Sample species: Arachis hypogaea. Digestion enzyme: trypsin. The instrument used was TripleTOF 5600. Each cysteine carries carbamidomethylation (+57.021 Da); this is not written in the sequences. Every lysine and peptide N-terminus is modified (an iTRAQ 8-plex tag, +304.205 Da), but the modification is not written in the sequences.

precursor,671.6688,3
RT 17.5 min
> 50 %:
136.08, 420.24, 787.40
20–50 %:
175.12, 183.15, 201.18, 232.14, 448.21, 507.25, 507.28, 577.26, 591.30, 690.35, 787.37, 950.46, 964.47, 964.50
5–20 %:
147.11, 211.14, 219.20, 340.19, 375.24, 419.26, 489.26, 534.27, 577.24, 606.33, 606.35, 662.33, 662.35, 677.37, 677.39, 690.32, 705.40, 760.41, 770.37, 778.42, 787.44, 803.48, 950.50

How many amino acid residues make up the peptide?
The peptide is 16 residues long.

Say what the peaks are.
y1 (175.12) | y2 (232.14) | y4 (448.21) | y5 (577.26) | y6 (690.35) | y7 (787.40) | y8 (950.46) | b1 (420.24) | b2 (507.28) | b4 (677.37) | b5 (778.42) | b7 (964.50) | y7-NH3 (770.37) | b2-H2O (489.26) | b5-H2O (760.41) | internal PL-CO (183.15) | internal PL (211.14) | internal PLE (340.19) | immonium Y (136.08)

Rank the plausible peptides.
N[Deamidated]SVATGEVYPLESEGR
Confidence: 0.95